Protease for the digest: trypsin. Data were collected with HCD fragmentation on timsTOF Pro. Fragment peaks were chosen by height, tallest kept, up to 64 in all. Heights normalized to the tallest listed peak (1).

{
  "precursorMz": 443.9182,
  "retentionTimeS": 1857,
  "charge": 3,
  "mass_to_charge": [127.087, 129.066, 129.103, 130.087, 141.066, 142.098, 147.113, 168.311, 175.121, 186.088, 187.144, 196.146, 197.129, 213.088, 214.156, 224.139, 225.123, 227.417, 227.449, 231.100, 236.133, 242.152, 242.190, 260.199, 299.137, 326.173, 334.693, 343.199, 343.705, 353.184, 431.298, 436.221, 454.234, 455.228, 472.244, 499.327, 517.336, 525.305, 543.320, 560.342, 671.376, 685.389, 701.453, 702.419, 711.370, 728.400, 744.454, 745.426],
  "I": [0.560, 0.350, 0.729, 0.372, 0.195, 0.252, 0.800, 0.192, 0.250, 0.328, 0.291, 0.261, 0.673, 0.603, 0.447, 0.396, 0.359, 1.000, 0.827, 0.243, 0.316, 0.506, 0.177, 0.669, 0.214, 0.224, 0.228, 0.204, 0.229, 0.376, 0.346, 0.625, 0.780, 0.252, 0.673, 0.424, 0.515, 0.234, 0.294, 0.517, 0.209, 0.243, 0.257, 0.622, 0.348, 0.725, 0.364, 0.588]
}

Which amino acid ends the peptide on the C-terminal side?
Residue: lysine (K).

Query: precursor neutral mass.
1328.733 Da [(m/z − 1.00728) × 3].

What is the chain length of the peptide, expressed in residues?
11 residues long.

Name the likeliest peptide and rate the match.
QLETLGQEK[Carbamyl]LK (90%)

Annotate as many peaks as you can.
m/z 129.103: y(1)-H2O
m/z 130.087: y(1)-NH3
m/z 147.113: y(1)
m/z 186.088: internal GQ
m/z 213.088: internal ET-H2O
m/z 214.156: a(2)
m/z 224.139: b(2)-H2O
m/z 225.123: b(2)-NH3
m/z 231.100: internal ET
m/z 242.152: b(2)
m/z 242.190: y(2)-H2O
m/z 260.199: y(2)
m/z 343.199: a(3)
m/z 353.184: b(3)-H2O
m/z 431.298: y(3)
m/z 454.234: b(4)-H2O
m/z 472.244: b(4)
m/z 543.320: y(4)-NH3
m/z 560.342: y(4)
m/z 671.376: y(5)-NH3
m/z 728.400: y(6)-NH3
m/z 745.426: y(6)

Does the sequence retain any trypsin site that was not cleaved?
No missed sites.

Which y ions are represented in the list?
y1, y2, y3, y4 and y6.